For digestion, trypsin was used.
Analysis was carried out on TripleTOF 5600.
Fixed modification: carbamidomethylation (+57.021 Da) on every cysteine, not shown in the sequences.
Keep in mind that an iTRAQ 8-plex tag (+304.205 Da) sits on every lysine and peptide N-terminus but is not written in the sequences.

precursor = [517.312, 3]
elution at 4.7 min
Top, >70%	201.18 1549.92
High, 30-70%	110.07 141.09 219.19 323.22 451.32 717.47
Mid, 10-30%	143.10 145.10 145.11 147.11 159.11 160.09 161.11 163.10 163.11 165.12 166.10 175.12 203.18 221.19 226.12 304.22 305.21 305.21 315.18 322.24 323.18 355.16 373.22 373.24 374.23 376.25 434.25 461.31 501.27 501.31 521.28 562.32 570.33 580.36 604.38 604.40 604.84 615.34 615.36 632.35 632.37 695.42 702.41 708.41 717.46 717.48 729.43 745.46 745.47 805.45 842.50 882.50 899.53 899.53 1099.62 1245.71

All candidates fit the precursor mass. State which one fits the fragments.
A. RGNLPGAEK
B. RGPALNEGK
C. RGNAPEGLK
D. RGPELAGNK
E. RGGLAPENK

A, sequence RGNLPGAEK. Series b and y, matched ions: 10 for A, 3 for B, 4 for C, 3 for D and 3 for E.

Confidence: 0.99
Fragment annotation:
305.21 tag ion
373.24 b4^2+
451.32 y1
461.31 b1
501.31 b2-NH3
580.36 y2
604.38 a3
615.36 b3-NH3
632.37 b3
708.41 y4
717.47 a4
745.46 b4
805.45 y5
842.50 b5
882.50 b6-NH3
899.53 b6
1099.62 b8
1549.92 precursor